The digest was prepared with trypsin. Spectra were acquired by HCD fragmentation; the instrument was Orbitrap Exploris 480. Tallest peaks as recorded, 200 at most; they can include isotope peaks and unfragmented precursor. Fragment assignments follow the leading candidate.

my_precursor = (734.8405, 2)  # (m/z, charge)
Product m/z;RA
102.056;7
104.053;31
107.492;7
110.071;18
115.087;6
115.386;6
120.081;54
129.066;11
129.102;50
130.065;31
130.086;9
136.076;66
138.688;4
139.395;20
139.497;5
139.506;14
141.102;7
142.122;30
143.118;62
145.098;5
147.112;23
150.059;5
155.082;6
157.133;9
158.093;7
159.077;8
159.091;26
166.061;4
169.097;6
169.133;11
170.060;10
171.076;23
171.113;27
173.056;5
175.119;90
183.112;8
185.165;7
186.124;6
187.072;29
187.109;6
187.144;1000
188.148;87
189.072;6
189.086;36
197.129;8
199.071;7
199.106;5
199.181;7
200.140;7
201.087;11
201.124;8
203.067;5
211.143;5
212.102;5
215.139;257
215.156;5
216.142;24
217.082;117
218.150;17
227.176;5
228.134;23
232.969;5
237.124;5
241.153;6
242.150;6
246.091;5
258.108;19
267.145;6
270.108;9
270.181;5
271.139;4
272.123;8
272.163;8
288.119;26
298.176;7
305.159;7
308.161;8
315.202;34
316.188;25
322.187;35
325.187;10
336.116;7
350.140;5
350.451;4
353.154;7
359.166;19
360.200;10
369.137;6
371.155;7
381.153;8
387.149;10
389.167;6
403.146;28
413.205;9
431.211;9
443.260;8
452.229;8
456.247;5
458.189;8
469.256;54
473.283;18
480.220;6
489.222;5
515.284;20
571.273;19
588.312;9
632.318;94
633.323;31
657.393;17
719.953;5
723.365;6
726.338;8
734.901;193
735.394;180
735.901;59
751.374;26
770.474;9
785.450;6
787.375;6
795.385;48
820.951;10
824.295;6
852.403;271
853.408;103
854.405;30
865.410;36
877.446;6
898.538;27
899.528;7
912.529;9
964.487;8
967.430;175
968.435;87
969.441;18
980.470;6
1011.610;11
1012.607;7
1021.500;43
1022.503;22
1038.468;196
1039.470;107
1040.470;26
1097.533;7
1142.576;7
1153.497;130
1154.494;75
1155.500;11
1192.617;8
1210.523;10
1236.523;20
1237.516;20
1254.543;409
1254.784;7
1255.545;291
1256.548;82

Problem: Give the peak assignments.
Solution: y1+ +R = 175.119 | y2+ +F = 322.187 | y3+ +F = 469.256 | y4+ +Y = 632.318 | y5+ +Y = 795.385 | y6+ +G = 852.403 | y7+ +D = 967.430 | y8+ +A = 1038.468 | y9+ +D = 1153.497 | y10+ +T = 1254.543 | b2+ +TI = 215.139 | b3+ +T = 316.188 | b4+ +D = 431.211 | y1-NH3+ = 158.093 | y2-NH3+ = 305.159 | y3-NH3+ = 452.229 | y10-H2O+ = 1236.523 | y10-NH3+ = 1237.516 | b2-H2O+ = 197.129 | b3-H2O+ = 298.176 | b4-H2O+ = 413.205 | a2+ = 187.144 | int(DG) = 173.056 | int(TD-CO) = 189.086 | int(TD-H2O) = 199.071 | int(TD) = 217.082 | int(TDA-H2O) = 270.108 | int(TDA) = 288.119 | int(TDAD) = 403.146 | immonium F = 120.081 | immonium Y = 136.076 | a2+ M+1 = 188.148 | b2+ M+1 = 216.142 | y4+ M+1 = 633.323 | y6+ M+1 = 853.408 | y6+ M+2 = 854.405 | y7+ M+1 = 968.435 | y7+ M+2 = 969.441 | y8+ M+1 = 1039.470 | y8+ M+2 = 1040.470 | y9+ M+1 = 1154.494 | y9+ M+2 = 1155.500 | y10+ M+1 = 1255.545 | y10+ M+2 = 1256.548

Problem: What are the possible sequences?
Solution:
* TITDADGYYFFR: 0.99
Probably mixed in: ADAEAILQTIGAPAK, charge 2, m/z 734.90; its peaks: y1+ = 147.112 | b2+ = 187.072 | y2+ = 218.150 | b3+ = 258.108 | y3+ = 315.202 | b4+ = 387.149 | y5+ = 443.260 | b5+ = 458.189 | b6+ = 571.273 | y7+ = 657.393 | y8+ = 785.450 | y9+ = 898.538